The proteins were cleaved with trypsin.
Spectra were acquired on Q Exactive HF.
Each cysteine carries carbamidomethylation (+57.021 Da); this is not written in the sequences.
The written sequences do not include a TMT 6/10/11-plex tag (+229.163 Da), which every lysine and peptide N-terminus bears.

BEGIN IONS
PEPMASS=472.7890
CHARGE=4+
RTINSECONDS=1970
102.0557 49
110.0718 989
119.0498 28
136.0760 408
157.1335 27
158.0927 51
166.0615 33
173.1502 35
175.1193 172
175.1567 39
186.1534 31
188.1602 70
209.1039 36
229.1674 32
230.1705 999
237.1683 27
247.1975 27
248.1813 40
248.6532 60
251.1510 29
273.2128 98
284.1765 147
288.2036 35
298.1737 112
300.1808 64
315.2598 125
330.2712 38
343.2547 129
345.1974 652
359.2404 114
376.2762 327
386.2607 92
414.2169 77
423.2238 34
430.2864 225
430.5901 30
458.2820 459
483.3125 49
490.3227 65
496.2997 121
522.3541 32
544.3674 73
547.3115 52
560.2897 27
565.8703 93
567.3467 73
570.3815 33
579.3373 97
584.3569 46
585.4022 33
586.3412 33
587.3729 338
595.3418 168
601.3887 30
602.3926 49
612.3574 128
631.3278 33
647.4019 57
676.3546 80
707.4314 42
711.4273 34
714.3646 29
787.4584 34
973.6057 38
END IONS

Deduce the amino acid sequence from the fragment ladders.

The neutral mass calculated from the precursor m/z 472.7890 and charge 4+ is 1887.127 Da.

y ions read from the C-terminal end; the starting point is water plus a proton (19.018):
y1 376.2762: +357.2584 = K(+229.16)
y2 490.3227: +114.0465 = N
y3 587.3729: +97.0502 = P
Mass difference, last y ion to MH+: 1300.76 = a gap (residues unknown)

b series read N-terminus first; origin at a proton (1.007):
b1 345.1974: +344.1901 = D with the terminal +229.16
b2 458.2820: +113.0846 = L/I
b3 595.3418: +137.0598 = H

Across the two ladders, b 595.3418 to the complement of y 587.3729: 706.43 = a gap (residues unknown)

Putting the steps together: DLH(706.43 Da)PNK. This is not a full sequence. L = Leu or Ile.

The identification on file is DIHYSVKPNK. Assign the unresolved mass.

706.43 = YSVK[+229.1629] (calculated 706.422)
The peptide's calculated mass is 1887.119 Da.

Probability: 99%
Peak labels: intact tag = 230.1705 | imm. H = 110.0718 | b1 = 345.1974 | b2 = 458.2820 | imm. Y = 136.0760 | y3 = 587.3729 | y1 = 376.2762 | a2 = 430.2864 | b3 = 595.3418 | b3 2+ = 298.1737 | y6 2+ = 565.8703 | b5-H2O 2+ = 414.2169 | internal SVK = 544.3674 | a3 = 567.3467 | y2 = 490.3227 | y7 2+ = 647.4019 | internal YSVK = 707.4314 | b5 2+ = 423.2238 | y5 2+ = 522.3541 | internal IH = 251.1510
Probably mixed in: IM[+15.9949]GEVM[+15.9949]HALR, 3+, precursor 473.26. Ions: y1 = 175.1193 | y2 = 288.2036 | y3 = 359.2404 | y4 = 496.2997 | b3 = 547.3115 | b4 = 676.3546